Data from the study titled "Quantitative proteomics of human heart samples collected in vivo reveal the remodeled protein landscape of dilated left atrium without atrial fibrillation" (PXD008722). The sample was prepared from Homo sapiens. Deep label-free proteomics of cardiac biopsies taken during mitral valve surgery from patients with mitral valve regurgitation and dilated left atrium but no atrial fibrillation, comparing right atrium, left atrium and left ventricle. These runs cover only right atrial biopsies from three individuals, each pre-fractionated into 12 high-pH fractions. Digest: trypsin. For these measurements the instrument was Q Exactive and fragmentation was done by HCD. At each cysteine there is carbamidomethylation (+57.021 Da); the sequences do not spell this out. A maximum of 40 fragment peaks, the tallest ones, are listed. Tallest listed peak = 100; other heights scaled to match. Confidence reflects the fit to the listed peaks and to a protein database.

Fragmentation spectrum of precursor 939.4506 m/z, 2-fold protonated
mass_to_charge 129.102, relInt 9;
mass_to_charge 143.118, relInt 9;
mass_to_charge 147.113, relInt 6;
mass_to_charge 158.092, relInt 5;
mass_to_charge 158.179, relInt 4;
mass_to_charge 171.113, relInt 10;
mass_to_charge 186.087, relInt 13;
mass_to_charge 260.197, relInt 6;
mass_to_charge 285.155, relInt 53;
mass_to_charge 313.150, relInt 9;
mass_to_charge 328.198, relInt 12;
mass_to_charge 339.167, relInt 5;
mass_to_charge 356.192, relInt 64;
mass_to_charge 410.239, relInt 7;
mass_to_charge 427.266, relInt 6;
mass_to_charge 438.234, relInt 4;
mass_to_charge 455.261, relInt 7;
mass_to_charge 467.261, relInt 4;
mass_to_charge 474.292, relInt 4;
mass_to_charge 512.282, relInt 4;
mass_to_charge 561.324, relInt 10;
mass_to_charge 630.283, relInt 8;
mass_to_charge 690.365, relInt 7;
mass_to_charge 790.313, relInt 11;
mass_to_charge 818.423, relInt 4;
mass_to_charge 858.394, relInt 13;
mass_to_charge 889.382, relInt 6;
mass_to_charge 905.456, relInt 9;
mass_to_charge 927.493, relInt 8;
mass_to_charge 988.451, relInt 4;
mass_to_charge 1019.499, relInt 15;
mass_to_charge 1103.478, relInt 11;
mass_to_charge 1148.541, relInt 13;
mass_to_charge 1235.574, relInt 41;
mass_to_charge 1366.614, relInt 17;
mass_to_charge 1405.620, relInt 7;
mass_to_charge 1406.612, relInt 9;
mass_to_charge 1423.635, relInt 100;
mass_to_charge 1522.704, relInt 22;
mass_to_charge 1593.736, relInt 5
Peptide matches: {"AVNAVGMSENSQESDVIK": "99%"}
PTMs: none | Formula: C76H128N22O31S | Explained intensity: 85% | Bonds covered: 15 of 17 | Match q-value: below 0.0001 | Taxon: Homo sapiens | Residues the ladder does not order: A1-V2, D15-V16
Peaks accounted for: 147.113 y1, 260.197 y2, 474.292 y4, 561.324 y5, 690.365 y6, 818.423 y7, 905.456 y8, 1019.499 y9, 1148.541 y10, 1235.574 y11, 1366.614 y12, 1423.635 y13, 1522.704 y14, 1593.736 y15, 171.113 b2, 285.155 b3, 356.192 b4, 455.261 b5, 512.282 b6, 129.102 y1-H2O, 1405.620 y13-H2O, 1406.612 y13-NH3, 339.167 b4-NH3, 438.234 b5-NH3, 143.118 a2, 328.198 a4, 427.266 a5, 158.092 int NA-CO, 186.087 int NA